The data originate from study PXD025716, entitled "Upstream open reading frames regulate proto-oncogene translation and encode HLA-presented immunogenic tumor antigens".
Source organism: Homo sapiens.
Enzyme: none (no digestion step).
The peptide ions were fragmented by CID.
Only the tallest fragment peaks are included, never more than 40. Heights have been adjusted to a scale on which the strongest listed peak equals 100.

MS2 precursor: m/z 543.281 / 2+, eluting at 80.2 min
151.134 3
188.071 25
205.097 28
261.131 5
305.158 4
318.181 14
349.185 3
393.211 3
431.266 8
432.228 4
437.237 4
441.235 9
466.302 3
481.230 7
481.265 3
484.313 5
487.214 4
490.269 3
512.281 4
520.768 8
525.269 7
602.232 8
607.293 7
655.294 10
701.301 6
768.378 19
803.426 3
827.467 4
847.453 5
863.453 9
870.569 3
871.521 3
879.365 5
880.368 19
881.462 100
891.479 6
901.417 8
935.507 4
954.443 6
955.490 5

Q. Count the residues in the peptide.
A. Peptide length = 9 residues.

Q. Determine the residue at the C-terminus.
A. That is tryptophan (W).

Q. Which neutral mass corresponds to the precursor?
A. From (m/z − 1.00728) × 2 we get 1084.547 Da.

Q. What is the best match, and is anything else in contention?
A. {"EEPPTTLLW": "secure, 99%"}

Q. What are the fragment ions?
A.
y1: 205.10
y2: 318.18
y3: 431.27
y7: 827.47
b6: 655.29
b7: 768.38
b8: 881.46
b8-H2O: 863.45

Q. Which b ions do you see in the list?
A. b6, b7 and b8.

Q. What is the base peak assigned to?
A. The ion observed at m/z 881.462 is b8. It represents the first 8 residues (EEPPTTLL), charge 1+.